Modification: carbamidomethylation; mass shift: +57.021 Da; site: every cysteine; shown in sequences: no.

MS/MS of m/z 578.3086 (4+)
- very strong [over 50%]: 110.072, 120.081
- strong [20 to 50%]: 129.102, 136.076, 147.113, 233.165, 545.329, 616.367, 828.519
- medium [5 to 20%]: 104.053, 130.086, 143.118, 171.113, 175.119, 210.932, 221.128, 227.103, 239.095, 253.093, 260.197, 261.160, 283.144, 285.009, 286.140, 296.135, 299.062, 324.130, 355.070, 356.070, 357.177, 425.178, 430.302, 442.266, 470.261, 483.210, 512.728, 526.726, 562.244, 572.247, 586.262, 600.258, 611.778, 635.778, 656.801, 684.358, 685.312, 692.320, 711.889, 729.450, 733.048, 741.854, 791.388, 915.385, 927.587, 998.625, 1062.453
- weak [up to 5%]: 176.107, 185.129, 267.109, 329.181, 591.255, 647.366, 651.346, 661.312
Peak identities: {"imm H": 110.072, "imm F": 120.081, "y1-H2O+": 129.102, "y1-NH3+": 130.086, "AV-CO internal": 143.118, "y1+": 147.113, "AV internal": 171.113, "IA internal": 185.129, "a2+": 233.165, "DH internal": 253.093, "y2+": 260.197, "b2+": 261.160, "HE internal": 267.109, "DGL internal": 286.140, "TGH internal": 296.135, "GHE internal": 324.130, "IADG internal": 357.177, "TGHE internal": 425.178, "y4+": 430.302, "y5+": 545.329, "y6+": 616.367, "b11++": 656.801, "b12++": 692.320, "y7+": 729.450, "y20+++": 733.048, "b13++": 741.854, "b14++": 791.388, "y8+": 828.519, "y9+": 927.587, "y10+": 998.625}
Peptide call: IFTGHEFLDDHAVVIADGLIK 99%
Precursor mass error: -0.1 ppm
Explained intensity: 64%
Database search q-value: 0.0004
Protein match: N-acetylglucosamine-6-phosphate deacetylase (nagA, P0AF19)
Residues: 9-29
Measured neutral mass: 2309.205 Da

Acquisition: In terms of species, the sample is from Escherichia coli. E. coli K-12 lysate SEC-fractionated, crosslinked with DSS, pooled, reduced/alkylated, LysC/trypsin digested, SCX and hSAX fractionated; nano-RP C18 50 cm LC, Q Exactive HF (or Fusion Lumos), top10 stepped-HCD, precursors z=3-6. Experimental condition: strain: K-12 BW25113; material: cell lysate (soluble high molecular weight proteome); treatment: crosslinked with disuccinimidyl suberate; extract: SEC fractions pooled, SCX and hSAX fractionation; fraction: SCX 18, hSAX 10. Proteolysis was carried out with trypsin.